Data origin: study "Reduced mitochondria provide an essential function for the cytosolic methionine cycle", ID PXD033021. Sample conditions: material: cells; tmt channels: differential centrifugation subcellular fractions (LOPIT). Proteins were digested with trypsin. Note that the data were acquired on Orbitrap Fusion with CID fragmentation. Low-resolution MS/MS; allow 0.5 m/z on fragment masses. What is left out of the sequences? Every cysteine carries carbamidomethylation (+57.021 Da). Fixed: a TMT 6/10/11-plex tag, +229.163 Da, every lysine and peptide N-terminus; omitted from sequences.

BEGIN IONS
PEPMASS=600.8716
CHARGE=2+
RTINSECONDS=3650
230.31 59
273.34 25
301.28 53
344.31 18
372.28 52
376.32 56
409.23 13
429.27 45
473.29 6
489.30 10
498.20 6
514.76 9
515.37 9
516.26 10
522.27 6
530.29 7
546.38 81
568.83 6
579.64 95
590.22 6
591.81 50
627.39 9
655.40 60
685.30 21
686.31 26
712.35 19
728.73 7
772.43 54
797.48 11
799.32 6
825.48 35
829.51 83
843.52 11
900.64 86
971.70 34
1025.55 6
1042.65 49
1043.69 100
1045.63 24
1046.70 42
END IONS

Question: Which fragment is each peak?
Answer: [(900.64, "y_7"), (829.51, "y_6"), (546.38, "y_3"), (655.40, "b_5"), (376.32, "y_1"), (772.43, "y_5"), (301.28, "b_1"), (372.28, "b_2"), (591.81, "parent-H2O²⁺"), (429.27, "b_3"), (825.48, "b_7"), (273.34, "a_1"), (712.35, "b_6"), (344.31, "a_2"), (797.48, "a_7"), (489.30, "y_2"), (627.39, "a_5")]

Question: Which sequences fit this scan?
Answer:
  AAGPEGIK [99%]

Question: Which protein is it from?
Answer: Penicillin acylase 2 (PAPYR_10525, A0ABQ8UCX8), residues 907 to 914.

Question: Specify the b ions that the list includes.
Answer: b1, b2, b3, b5, b6 and b7.

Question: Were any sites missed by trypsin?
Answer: No missed sites.

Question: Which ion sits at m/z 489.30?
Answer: m/z 489.30, ion y_2, the last 2 residues (IK), charge 1+.